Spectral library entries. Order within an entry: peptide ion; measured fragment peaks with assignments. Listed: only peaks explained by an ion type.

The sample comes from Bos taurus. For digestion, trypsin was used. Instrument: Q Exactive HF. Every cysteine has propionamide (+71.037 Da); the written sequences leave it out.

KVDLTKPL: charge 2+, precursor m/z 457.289
m/z:86.097 | abundance:100 | label:immonium L/I
m/z:229.154 | abundance:72 | label:y2
m/z:84.081 | abundance:70 | label:immonium K-17
m/z:70.066 | abundance:40 | label:immonium P
m/z:72.081 | abundance:27 | label:immonium V
m/z:230.150 | abundance:25 | label:internal TK
m/z:686.408 | abundance:16 | label:y6
m/z:448.777 | abundance:13 | label:precursor-17^2
m/z:101.108 | abundance:11 | label:a1
m/z:429.232 | abundance:9 | label:internal VDLT
m/z:357.248 | abundance:8 | label:y3
m/z:539.321 | abundance:8 | label:b5-18
m/z:685.417 | abundance:7 | label:b6
m/z:74.061 | abundance:7 | label:immonium T
m/z:228.171 | abundance:6 | label:b2
m/z:330.163 | abundance:6 | label:internal DLT
m/z:391.740 | abundance:5 | label:b7^2
m/z:571.381 | abundance:4 | label:y5
m/z:343.198 | abundance:4 | label:b3
m/z:785.467 | abundance:4 | label:y7
m/z:215.139 | abundance:4 | label:internal LT
m/z:197.129 | abundance:4 | label:internal LT-18
m/z:210.160 | abundance:3 | label:b2-18
m/z:326.172 | abundance:3 | label:b3-17
m/z:211.143 | abundance:3 | label:b2-17
Probability: 99%

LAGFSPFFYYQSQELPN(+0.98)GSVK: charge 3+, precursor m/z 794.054
m/z:602.313 | abundance:100 | label:y6
m/z:1059.545 | abundance:25 | label:y10
m/z:390.237 | abundance:20 | label:y4
m/z:584.302 | abundance:20 | label:y6-18
m/z:505.264 | abundance:19 | label:y5
m/z:715.397 | abundance:18 | label:y7
m/z:844.438 | abundance:16 | label:y8
m/z:292.130 | abundance:15 | label:internal GFS
m/z:242.149 | abundance:14 | label:b3
m/z:185.128 | abundance:12 | label:b2
m/z:1031.501 | abundance:11 | label:b9 M+1
m/z:1030.495 | abundance:10 | label:b9
m/z:867.434 | abundance:10 | label:b8
m/z:955.485 | abundance:10 | label:y9-17
m/z:826.434 | abundance:9 | label:y8-18
m/z:1012.482 | abundance:7 | label:b9-18
m/z:301.661 | abundance:7 | label:y6^2
m/z:846.382 | abundance:7 | label:internal PFFYYQ
m/z:345.139 | abundance:6 | label:internal SQE
Probability: 99%

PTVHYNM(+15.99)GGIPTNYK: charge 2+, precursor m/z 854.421
m/z:622.318 | abundance:100 | label:y5
m/z:1086.503 | abundance:46 | label:b10
m/z:822.413 | abundance:34 | label:precursor-64^2
m/z:1022.505 | abundance:23 | label:b10-64
m/z:705.827 | abundance:22 | label:y12^2
m/z:310.175 | abundance:18 | label:y2
m/z:435.238 | abundance:18 | label:b4
m/z:147.113 | abundance:16 | label:y1
m/z:1058.507 | abundance:16 | label:a10
m/z:313.150 | abundance:15 | label:internal PTN
m/z:136.076 | abundance:14 | label:immonium Y
m/z:605.292 | abundance:14 | label:y5-17
m/z:1110.522 | abundance:14 | label:y10
m/z:598.299 | abundance:14 | label:b5
m/z:673.829 | abundance:14 | label:y12-64^2
m/z:1273.588 | abundance:14 | label:y11
m/z:424.218 | abundance:13 | label:y3
m/z:845.892 | abundance:13 | label:precursor-17^2
m/z:181.097 | abundance:11 | label:b2-18
m/z:129.102 | abundance:11 | label:y1-18
m/z:1046.526 | abundance:11 | label:y10-64
m/z:171.113 | abundance:11 | label:a2
m/z:199.108 | abundance:10 | label:b2
m/z:476.210 | abundance:10 | label:internal PTNY
m/z:295.140 | abundance:10 | label:internal PTN-18
m/z:301.130 | abundance:10 | label:internal HY
m/z:973.412 | abundance:9 | label:b9
m/z:407.241 | abundance:8 | label:a4
m/z:604.309 | abundance:8 | label:y5-18
m/z:407.190 | abundance:8 | label:y3-17
m/z:570.307 | abundance:8 | label:a5
m/z:849.452 | abundance:7 | label:y8
m/z:280.166 | abundance:7 | label:b3-18
m/z:130.087 | abundance:7 | label:y1-17
m/z:1346.642 | abundance:6 | label:y12-64
m/z:932.482 | abundance:5 | label:y9-64
m/z:712.339 | abundance:5 | label:b6
m/z:1410.660 | abundance:5 | label:y12
m/z:525.266 | abundance:5 | label:y4
m/z:755.358 | abundance:5 | label:y13^2
m/z:697.323 | abundance:5 | label:y12-17^2
m/z:580.289 | abundance:5 | label:b5-18
m/z:298.173 | abundance:5 | label:b3
Probability: 90%

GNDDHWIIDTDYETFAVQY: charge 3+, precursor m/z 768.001
m/z:293.112 | abundance:100 | label:y2-17
m/z:182.081 | abundance:99 | label:y1
m/z:292.129 | abundance:95 | label:y2-18
m/z:838.343 | abundance:76 | label:b7
m/z:310.139 | abundance:47 | label:y2
m/z:951.432 | abundance:42 | label:b8
m/z:725.263 | abundance:38 | label:b6
m/z:1282.530 | abundance:38 | label:b11
m/z:1066.444 | abundance:32 | label:b9
m/z:159.092 | abundance:28 | label:immonium W
m/z:320.161 | abundance:27 | label:internal TFA
m/z:923.434 | abundance:26 | label:a8
m/z:314.100 | abundance:21 | label:internal DTD-18
m/z:829.341 | abundance:21 | label:b14-18^2
m/z:332.108 | abundance:19 | label:internal DTD
m/z:820.335 | abundance:13 | label:b7-18
m/z:539.184 | abundance:12 | label:b5
m/z:821.326 | abundance:11 | label:b7-17
m/z:697.272 | abundance:11 | label:a6
m/z:1445.579 | abundance:10 | label:b12
m/z:707.253 | abundance:10 | label:b6-18
Probability: 99%